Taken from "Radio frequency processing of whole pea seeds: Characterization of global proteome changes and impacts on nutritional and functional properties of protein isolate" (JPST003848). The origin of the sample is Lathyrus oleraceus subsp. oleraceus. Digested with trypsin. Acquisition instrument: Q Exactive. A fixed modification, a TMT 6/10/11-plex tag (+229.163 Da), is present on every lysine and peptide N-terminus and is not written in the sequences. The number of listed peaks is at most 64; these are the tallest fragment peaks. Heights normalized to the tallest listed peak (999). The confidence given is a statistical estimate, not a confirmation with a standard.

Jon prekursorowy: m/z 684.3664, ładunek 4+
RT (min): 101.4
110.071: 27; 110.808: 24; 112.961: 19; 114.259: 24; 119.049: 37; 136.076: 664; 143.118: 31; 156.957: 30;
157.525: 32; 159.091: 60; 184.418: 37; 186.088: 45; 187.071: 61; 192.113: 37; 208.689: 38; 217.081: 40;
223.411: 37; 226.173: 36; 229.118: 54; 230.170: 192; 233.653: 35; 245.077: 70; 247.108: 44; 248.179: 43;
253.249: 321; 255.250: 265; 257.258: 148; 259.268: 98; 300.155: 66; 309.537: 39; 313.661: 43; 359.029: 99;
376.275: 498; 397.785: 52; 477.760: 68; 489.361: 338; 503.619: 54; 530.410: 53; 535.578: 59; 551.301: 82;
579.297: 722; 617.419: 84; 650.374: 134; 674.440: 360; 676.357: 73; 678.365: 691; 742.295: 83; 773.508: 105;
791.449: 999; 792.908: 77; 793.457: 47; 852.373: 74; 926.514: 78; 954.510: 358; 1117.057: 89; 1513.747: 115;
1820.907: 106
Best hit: GYEVIYMVDAIDEYAVGQLK
P(correct): 0.45
Close rivals: GYEVLYMVDAIDEYAVGQLK, probability 0.45
Neutral mass: 2733.436 Da
Ion assignments (best match): 136.08 [imm(Y)], 186.09 [GQ internal], 187.07 [DA internal], 217.08 [DE-CO internal], 229.12 [EV internal], 230.17 [tag ion], 245.08 [DE internal], 300.16 [DAI internal], 376.28 [y1], 489.36 [y2], 551.30 [a3], 579.30 [b3], 617.42 [y3], 650.37 [a4], 674.44 [y4], 678.37 [b4], 773.51 [y5], 791.45 [b5], 926.51 [a6], 954.51 [b6]